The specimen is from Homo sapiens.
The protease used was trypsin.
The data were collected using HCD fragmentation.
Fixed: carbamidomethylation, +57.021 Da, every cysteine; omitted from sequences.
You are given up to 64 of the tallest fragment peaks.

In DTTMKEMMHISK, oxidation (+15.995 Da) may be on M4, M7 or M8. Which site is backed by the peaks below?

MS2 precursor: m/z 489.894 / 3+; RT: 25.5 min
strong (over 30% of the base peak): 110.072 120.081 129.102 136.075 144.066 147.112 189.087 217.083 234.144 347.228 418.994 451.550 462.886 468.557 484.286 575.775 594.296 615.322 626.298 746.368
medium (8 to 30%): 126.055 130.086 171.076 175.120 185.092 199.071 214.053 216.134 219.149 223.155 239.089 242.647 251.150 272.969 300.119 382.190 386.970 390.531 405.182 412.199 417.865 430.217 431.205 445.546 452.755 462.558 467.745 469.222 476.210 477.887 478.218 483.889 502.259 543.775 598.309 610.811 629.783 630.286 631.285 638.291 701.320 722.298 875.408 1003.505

The site that agrees with b6 at 722.298, y6 at 746.368 and y7 at 875.408 is M4 and not M7. Ion(s) y5 at 615.322, y6 at 746.368 and y7 at 875.408: match for M4, no match for M8. The site turns out to be M4: DTTM(ox)KEMMHISK.

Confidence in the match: almost certain, 99%
What each peak is: 110.072: immonium H; 129.102: y1-H2O; 130.086: y1-NH3; 147.112: y1; 189.087: a2; 199.071: b2-H2O; 216.134: y2-H2O; 217.083: b2; 223.155: int(HI-CO); 234.144: y2; 242.647: y4²⁺; 251.150: int(HI); 300.119: b3-H2O; 347.228: y3; 382.190: int(MHI); 405.182: int(M(ox)KE); 417.865: y10³⁺; 451.550: y11³⁺; 468.557: precursor-CH4SO³⁺; 469.222: int(MHIS); 483.889: precursor-H2O³⁺; 484.286: y4; 502.259: y8²⁺; 543.775: y9-CH4SO²⁺; 575.775: y9²⁺; 594.296: y10-CH4SO²⁺; 615.322: y5; 626.298: y10²⁺; 722.298: b6; 746.368: y6; 875.408: y7; 1003.505: y8